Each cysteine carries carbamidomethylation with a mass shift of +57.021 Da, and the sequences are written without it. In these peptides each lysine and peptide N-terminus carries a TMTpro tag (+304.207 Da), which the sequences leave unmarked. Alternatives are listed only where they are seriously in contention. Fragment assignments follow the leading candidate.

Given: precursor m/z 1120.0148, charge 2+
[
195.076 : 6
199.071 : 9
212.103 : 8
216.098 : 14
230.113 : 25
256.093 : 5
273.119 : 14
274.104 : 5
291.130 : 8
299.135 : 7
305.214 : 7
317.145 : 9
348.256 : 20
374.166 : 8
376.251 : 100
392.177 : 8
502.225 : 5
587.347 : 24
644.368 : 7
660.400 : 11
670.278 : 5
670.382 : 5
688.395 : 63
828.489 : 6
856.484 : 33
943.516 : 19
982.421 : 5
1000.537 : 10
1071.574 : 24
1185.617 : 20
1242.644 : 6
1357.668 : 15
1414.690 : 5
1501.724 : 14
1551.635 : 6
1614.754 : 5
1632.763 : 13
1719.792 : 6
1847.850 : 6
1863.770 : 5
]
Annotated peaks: 291.130 [y3 +QSG], 392.177 [y4 +T], 1551.635 [y17], 1863.770 [y20 +PNT], 376.251 [b1 +A], 587.347 [b3 +PN], 688.395 [b4 +T], 856.484 [b6 +PA], 943.516 [b7 +S], 1000.537 [b8 +G], 1071.574 [b9 +A], 1185.617 [b10 +N], 1242.644 [b11 +G], 1357.668 [b12 +D], 1414.690 [b13 +G], 1501.724 [b14 +S], 1632.763 [b15 +M], 1719.792 [b16 +S], 1847.850 [b17 +Q], 273.119 [y3-18], 274.104 [y3-17], 374.166 [y4-18], 502.225 [y5-18], 670.382 [b4-18], 1614.754 [b15-18], 348.256 [a1], 660.400 [a4], 828.489 [a6], 212.103 [internal-PN], 216.098 [internal-NT], 230.113 [internal-QT], 299.135 [internal-SQT-18], 317.145 [internal-SQT], 305.214 [tag ion]
First choice: APNTPASGANGDGSMSQTQSG
Match confidence: firm
Other possibilities: none
Monoisotopic mass: 2238.0143 Da | Error: +0.3 ppm | Matched intensity: 94% | Cleavages seen: 16 of 20 | Protein match: Protease 1 (P15636) | Location: 287-307 | Organism: Achromobacter lyticus | Neutral mass: 2238.015 Da

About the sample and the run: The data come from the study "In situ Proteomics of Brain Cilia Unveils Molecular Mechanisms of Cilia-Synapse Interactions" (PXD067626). Origin (species): Mus musculus. Proteolysis was carried out with trypsin. Peptide fragmentation: HCD.